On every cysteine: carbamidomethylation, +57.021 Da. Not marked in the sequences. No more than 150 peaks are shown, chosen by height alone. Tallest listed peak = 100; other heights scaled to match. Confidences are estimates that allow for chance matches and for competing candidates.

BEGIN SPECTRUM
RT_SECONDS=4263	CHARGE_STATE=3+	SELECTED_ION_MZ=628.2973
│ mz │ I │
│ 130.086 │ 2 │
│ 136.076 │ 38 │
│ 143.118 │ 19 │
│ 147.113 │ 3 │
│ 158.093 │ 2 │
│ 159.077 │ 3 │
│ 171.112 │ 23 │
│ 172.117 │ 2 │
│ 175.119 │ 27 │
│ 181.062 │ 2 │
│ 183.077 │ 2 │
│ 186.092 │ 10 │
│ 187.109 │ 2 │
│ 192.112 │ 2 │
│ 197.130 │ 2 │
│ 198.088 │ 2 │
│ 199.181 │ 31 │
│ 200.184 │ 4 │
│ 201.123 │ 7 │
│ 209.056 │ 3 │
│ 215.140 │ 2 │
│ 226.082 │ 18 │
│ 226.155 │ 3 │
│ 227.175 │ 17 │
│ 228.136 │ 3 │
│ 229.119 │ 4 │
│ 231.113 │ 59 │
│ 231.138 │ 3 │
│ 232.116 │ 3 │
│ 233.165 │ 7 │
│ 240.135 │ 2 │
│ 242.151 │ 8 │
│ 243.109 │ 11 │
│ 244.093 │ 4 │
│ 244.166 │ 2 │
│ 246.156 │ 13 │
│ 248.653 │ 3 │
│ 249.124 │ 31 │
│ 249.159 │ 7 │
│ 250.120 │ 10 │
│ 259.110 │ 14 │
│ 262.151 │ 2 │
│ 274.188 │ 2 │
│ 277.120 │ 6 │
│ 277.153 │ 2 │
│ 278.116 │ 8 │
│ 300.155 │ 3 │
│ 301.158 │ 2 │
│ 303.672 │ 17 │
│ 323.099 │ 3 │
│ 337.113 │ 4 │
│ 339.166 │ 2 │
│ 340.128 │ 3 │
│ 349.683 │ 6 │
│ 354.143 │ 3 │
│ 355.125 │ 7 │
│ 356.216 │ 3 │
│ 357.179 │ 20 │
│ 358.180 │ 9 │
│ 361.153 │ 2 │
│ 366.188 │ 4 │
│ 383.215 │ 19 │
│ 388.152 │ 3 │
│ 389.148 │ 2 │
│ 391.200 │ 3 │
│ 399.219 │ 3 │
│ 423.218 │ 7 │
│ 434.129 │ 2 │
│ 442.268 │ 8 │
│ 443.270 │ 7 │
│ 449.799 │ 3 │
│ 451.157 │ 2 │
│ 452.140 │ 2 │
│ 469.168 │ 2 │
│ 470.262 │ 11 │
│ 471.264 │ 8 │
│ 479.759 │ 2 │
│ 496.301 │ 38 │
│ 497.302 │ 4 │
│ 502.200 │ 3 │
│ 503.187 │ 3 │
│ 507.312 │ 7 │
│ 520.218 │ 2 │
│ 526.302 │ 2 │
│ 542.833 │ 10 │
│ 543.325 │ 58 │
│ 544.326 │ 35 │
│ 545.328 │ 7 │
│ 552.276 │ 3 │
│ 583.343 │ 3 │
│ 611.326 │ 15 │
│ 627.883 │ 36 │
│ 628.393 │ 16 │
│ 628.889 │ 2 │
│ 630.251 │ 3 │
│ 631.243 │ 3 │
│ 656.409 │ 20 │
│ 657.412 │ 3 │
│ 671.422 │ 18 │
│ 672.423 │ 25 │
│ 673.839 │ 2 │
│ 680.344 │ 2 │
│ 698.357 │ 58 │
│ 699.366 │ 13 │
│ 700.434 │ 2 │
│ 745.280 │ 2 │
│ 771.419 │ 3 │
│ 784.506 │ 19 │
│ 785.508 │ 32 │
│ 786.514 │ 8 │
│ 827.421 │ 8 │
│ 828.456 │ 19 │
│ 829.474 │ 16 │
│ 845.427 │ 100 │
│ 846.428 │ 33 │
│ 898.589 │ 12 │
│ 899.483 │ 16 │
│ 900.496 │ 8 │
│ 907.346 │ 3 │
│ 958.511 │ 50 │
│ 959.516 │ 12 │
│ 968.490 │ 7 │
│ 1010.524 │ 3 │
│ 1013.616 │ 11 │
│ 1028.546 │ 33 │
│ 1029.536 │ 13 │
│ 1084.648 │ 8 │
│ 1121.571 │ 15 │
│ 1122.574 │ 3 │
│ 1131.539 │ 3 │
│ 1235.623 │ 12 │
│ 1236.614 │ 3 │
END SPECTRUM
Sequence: EFENQNYLFSDLHAR
ID confidence: very strong
Molecular formula: C84H119N23O27
Backbone bonds with an ion: 11 of 14
Peak assignments:
y1 +R	175.12
y2 +A	246.16
y3 +H	383.22
y3++	192.11
y4 +L	496.30
y4++	248.65
y5 +D	611.33
y6 +S	698.36
y6++	349.68
y7 +F	845.43
y7++	423.22
y8 +L	958.51
y8++	479.76
y9 +Y	1121.57
y10 +N	1235.62
b2 +EF	277.12
y1-NH3	158.09
y3-NH3	366.19
y6-H2O	680.34
y7-H2O	827.42
b2-H2O	259.11
b3-H2O	388.15
b5-H2O	630.25
b5-NH3	631.24
b6-NH3	745.28
a2	249.12
int. DL-CO	201.12
int. EN-H2O	226.08
int. DL	229.12
int. NQ	243.11
int. EN	244.09
int. YL-CO	249.16
int. NY-CO	250.12
int. YL	277.15
int. NY	278.12
int. NYL	391.20
int. NQNY	520.22
immonium Y	136.08
y4 13C	497.30
y6 13C	699.37
y7 13C	846.43
y8 13C	959.52
y9 13C	1122.57

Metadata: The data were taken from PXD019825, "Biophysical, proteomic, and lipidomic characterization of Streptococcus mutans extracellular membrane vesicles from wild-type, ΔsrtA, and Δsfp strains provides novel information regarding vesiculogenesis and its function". The sample originates from Streptococcus mutans serotype C. Conditions of this sample: material: cytoplasmic membrane; medium: Terleckyj defined medium; genotype: wild type. Proteolysis was carried out with trypsin. Instrument of acquisition: Q Exactive HF.